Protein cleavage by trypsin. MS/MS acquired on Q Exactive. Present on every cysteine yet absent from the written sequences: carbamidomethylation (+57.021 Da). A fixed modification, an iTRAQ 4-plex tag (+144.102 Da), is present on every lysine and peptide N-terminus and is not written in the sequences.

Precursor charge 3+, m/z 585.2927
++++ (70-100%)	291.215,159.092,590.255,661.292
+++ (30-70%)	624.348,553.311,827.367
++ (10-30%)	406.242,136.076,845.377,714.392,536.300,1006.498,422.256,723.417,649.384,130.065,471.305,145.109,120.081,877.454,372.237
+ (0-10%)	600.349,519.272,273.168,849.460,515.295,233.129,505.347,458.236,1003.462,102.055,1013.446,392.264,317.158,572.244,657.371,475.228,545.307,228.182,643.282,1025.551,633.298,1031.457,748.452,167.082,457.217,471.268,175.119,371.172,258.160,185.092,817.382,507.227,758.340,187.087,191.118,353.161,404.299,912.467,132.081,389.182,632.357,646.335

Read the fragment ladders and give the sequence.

Converting the precursor at m/z 585.2927 (3+) to neutral mass gives 1752.856 Da.

y series, reading in from the C-terminus, initial value water plus a proton (19.018):
y1 291.215: +272.197 = K(+144.10)
y2 406.242: +115.027 = D
y3 553.311: +147.069 = F
y4 624.348: +71.037 = A
y5 723.417: +99.069 = V
Mass difference, last y ion to MH+: 1030.45 = residues left unassigned

Reading the b ions from the N-terminus, with a proton (1.007) as the start:
b2 317.158: +316.151 = a gap that could be D + G, after taking off the terminal +144.10
b4 475.228: +158.070 = a gap that could be A + S, or G + T
b5 590.255: +115.027 = D
b6 661.292: +71.037 = A
b7 758.340: +97.048 = P
b8 845.377: +87.037 = S
b9 1031.457: +186.080 = W

Sequence with mass gaps: <316.151><158.070>DAPSWVAFDK.

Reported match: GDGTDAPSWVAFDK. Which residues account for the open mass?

[+144.1021]-GD weighs 316.150, for the gap of 316.151.
GT weighs 158.069, for the gap of 158.070.
Peptide mass: 1752.856 Da (calculated).

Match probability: 99%
Interpreted peaks:
immonium F: 120.081
tag ion: 145.109
immonium W: 159.092
int(PS-H2O): 167.082
int(PS): 185.092
y1: 291.215
b2: 317.158
int(PSW-H2O): 353.161
int(PSW): 371.172
y2: 406.242
b4-H2O: 457.217
b4: 475.228
y3: 553.311
b5-H2O: 572.244
b5: 590.255
y4: 624.348
a6: 633.298
b6-H2O: 643.282
b6: 661.292
y5: 723.417
b7: 758.340
a8: 817.382
b8-H2O: 827.367
b8: 845.377
a9: 1003.462
b9-H2O: 1013.446
b9: 1031.457